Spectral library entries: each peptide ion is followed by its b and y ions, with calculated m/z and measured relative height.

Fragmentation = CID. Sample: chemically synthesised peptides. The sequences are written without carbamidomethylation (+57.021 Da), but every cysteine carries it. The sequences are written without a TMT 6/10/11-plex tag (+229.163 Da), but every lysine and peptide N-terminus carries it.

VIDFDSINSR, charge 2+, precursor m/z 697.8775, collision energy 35
262.151 10 y2
288.659 20 y5++
329.239 40 b1
376.194 20 y3
442.323 100 b2
477.220 10 y8++
489.278 30 y4
557.350 769 b3
576.310 999 y5
691.337 30 y6
704.418 30 b4
819.445 839 b5
838.405 569 y7
906.477 70 b6
953.432 120 y8
1019.561 70 b7
1066.516 40 y9
1133.604 40 b8
1220.636 140 b9

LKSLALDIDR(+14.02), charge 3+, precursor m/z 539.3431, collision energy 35
189.135 110 y1
343.254 20 b1
350.760 40 b2++
394.276 60 b3++
417.246 240 y3
450.818 150 b4++
486.336 180 b5++
542.878 40 b6++
600.392 999 b7++
637.388 40 y9++
645.357 30 y5
656.934 30 b8++
714.447 500 b9++
716.394 80 y6
829.478 10 y7
916.510 20 y8
1273.768 10 y9

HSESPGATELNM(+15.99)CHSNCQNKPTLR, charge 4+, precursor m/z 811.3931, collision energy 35
335.672 200 b4++
367.229 100 b1
412.709 500 b6++
422.284 100 y5++
448.227 400 b7++
454.261 100 b2
479.306 100 y6++
486.303 400 y4
498.751 300 b8++
528.614 200 y11+++
543.335 200 y7++
563.272 699 b9++
581.958 200 y12+++
583.304 599 b3
619.814 300 b10++
623.350 200 y8++
630.969 300 y13+++
668.984 500 y14+++
670.336 899 b4
676.836 300 b11++
680.372 500 y9++
706.678 799 y15+++
719.970 200 b17+++
723.888 999 y10++
749.693 200 y16+++
750.354 599 b12++
762.656 200 b18+++
767.389 500 b5
783.375 300 y17+++
792.417 400 y11++
824.410 200 b6
826.061 100 y19+++
830.369 300 b13++
858.412 599 y20+++
872.433 599 y12++
887.423 300 y21+++
895.447 500 b7
898.898 200 b14++
919.756 400 b20+++
945.950 500 y13++
959.448 200 y23+++
996.495 300 b8
999.436 400 b16++
1002.972 899 y14++
1023.484 500 b23+++
1059.514 500 y15++
1124.035 400 y16++
1125.537 500 b9
1174.559 300 y17++
1238.621 200 b10